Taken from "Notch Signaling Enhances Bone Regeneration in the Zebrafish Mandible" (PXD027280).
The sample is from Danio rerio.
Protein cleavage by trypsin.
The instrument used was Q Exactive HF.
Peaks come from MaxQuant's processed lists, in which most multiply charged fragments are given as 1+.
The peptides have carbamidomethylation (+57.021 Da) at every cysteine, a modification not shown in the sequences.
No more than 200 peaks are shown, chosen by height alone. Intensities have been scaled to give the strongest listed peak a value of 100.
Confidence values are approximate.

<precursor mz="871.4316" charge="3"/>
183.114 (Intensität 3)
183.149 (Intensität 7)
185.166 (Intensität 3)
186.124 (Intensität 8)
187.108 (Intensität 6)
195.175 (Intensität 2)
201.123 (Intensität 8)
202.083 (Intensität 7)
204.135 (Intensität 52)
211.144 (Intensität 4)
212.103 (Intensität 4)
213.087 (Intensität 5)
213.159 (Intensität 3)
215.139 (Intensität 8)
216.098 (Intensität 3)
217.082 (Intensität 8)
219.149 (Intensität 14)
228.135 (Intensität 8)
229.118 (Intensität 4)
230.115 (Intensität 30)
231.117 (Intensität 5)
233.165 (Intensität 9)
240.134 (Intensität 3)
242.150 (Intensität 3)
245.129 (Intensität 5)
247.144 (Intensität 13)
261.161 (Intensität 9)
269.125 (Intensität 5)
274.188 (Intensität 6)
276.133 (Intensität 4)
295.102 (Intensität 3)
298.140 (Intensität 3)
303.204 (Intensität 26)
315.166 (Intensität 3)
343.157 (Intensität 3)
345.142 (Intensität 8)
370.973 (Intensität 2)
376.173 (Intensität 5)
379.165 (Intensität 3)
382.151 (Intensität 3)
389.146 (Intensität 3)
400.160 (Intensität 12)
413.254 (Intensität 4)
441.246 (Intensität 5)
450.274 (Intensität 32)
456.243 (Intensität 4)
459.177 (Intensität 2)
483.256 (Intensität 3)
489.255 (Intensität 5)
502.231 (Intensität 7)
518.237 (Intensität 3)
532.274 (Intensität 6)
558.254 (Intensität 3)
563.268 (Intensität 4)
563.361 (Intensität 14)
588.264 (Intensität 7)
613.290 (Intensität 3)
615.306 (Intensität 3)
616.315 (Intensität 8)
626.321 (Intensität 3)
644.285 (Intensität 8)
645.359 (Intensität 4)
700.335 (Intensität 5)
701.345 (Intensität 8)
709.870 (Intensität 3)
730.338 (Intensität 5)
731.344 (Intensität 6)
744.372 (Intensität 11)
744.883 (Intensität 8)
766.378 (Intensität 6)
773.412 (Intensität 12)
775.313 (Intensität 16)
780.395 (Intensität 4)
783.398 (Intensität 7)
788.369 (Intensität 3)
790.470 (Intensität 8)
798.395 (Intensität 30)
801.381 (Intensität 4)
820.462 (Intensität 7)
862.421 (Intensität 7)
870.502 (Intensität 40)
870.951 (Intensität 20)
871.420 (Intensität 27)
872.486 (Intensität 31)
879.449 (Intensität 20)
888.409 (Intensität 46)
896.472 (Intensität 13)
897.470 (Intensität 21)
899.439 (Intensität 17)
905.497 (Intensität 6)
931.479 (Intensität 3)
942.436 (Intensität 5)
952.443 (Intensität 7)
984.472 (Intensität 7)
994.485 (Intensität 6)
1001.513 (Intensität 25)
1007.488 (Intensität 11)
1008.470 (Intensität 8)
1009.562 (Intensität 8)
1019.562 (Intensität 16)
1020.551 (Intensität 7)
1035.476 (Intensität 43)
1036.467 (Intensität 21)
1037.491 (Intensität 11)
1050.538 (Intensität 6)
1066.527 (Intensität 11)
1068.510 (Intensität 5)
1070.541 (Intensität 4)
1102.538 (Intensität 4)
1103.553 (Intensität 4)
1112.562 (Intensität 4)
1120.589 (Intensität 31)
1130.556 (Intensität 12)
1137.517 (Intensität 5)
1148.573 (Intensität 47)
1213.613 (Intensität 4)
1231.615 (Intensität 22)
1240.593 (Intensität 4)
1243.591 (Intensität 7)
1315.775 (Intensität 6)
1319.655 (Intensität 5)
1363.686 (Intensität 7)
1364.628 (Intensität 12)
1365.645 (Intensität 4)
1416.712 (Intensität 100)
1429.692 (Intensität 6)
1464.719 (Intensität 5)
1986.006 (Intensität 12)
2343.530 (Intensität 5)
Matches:
#1 FDHPFMIFITDQTNDNILFVGK: 0.99
Explained intensity: 36%
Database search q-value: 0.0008
Source protein: Thyroxine-binding globulin (serpina7, F8W5C3)
Location: 381-402
Explained peaks:
y2: 204.135
y3: 303.204
y4: 450.274
y5: 563.361
y7: 790.470
y8: 905.497
y9: 1019.562
y10: 1120.589
y12: 1363.686
y13: 1464.719
b3: 400.160
b5: 644.285
b6: 775.313
b7: 888.409
b8: 1035.476
b8++: 518.237
b9: 1148.573
b11: 1364.628
y2-H2O: 186.124
y2-NH3: 187.108
y11-NH3++: 616.315
y14-H2O++: 780.395
b3-H2O: 382.151
b6-H2O++: 379.165
b9-H2O: 1130.556
b10-H2O: 1231.615
b13-H2O++: 788.369
a8: 1007.488
int TDQ: 345.142
int DNIL: 456.243
int PFMI: 489.255